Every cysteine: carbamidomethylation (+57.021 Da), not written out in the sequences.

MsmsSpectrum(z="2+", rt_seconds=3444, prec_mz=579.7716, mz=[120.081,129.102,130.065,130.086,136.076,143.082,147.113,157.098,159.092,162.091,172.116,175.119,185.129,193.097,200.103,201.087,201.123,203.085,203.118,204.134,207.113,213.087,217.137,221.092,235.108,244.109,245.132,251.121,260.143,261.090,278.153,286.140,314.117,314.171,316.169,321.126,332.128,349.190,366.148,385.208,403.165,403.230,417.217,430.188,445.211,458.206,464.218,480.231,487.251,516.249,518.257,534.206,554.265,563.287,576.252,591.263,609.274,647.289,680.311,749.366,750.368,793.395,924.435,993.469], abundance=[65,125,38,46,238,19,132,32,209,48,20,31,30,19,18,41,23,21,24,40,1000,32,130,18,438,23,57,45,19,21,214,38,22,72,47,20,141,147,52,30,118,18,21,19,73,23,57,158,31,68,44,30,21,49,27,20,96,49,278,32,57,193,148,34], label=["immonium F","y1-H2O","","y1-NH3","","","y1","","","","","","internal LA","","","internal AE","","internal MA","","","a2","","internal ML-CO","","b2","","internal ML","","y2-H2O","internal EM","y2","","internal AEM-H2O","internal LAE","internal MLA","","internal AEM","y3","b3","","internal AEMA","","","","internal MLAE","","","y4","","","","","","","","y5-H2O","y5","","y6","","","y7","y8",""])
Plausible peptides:
- SFMLAEMAMK, probability 0.99
Calculated monoisotopic mass: 1157.5283 Da
Backbone bonds with an ion: 8 of 9
Species: Homo sapiens
Residues the ladder does not order: S1-F2

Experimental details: organism=Homo sapiens. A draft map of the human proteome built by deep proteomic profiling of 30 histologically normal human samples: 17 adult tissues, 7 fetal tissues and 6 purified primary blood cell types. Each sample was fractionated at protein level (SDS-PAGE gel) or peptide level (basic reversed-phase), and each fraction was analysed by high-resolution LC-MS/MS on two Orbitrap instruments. Sample details: clinical group: histologically normal; time: adult; material: monocytes; extract: basic reversed-phase peptide fractionation; method: basic reversed-phase fractionation, LTQ Orbitrap Elite; fraction: 18. Peptide fragmentation: HCD.